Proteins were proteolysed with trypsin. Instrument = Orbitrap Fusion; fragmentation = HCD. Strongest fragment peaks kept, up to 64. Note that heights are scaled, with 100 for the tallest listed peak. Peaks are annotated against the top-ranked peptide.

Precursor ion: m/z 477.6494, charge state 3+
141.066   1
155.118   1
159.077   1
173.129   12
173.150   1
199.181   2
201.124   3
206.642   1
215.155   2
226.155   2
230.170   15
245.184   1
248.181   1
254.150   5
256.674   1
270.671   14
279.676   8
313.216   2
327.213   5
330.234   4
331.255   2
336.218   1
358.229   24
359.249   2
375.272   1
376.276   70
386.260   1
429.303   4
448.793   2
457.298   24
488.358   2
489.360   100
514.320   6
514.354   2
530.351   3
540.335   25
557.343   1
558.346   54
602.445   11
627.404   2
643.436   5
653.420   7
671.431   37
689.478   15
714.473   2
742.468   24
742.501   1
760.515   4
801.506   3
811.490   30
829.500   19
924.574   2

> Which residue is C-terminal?
Lysine, symbol K.

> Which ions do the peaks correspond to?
{"int GT-H2O": 141.066, "int GT": 159.077, "int VT-CO": 173.129, "int VT": 201.124, "tag ion": 230.170, "y2++": 245.184, "y1-NH3+": 359.249, "y1+": 376.276, "a3+": 429.303, "b3+": 457.298, "y2+": 489.360, "a4+": 530.351, "b4-H2O+": 540.335, "b4+": 558.346, "y3+": 602.445, "a7+": 801.506, "b7-H2O+": 811.490, "b7+": 829.500, "b8-H2O+": 924.574}

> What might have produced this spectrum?
1. [+229.1629]-GIGTAVTLIK[+229.1629] (98%)